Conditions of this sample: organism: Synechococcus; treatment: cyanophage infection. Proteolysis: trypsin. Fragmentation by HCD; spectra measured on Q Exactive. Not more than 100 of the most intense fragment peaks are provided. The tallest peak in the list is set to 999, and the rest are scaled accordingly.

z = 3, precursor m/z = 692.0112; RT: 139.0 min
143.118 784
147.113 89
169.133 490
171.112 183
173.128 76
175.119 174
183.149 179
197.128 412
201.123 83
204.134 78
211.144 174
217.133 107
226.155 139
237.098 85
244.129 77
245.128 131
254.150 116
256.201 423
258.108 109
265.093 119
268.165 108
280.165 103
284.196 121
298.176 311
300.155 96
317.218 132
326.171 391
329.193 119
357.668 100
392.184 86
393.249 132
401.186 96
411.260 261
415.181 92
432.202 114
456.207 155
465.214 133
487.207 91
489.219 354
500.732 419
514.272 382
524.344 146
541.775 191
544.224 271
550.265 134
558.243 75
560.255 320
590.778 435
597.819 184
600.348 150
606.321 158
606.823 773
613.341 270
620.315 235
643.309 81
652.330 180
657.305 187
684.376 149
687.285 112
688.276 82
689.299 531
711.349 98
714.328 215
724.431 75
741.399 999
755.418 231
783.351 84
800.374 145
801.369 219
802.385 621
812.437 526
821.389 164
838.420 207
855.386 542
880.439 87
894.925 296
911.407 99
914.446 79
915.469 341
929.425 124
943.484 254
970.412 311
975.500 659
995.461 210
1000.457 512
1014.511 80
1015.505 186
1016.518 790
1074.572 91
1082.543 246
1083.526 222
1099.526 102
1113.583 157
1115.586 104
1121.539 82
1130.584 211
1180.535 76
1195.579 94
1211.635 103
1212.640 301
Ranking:
#1 [+57.0215]-IEDELGSQAVYAGAVGQGPR 55%
#2 IE[+57.0215]DELGSQAVYAGAVGQGPR 20%
#3 other 25%
Measured neutral mass: 2073.012 Da
Identified fragments (first sequence): {"143.12": "a1", "171.11": "b1", "175.12": "y1", "300.16": "b2", "329.19": "y3", "415.18": "b3", "514.27": "y5", "544.22": "b4", "613.34": "y6", "657.31": "b5", "684.38": "y7", "714.33": "b6", "741.40": "y8", "783.35": "b7-H2O", "801.37": "b7", "812.44": "y9", "911.41": "b8-H2O", "929.43": "b8", "975.50": "y10", "1000.46": "b9", "1074.57": "y11", "1099.53": "b10"}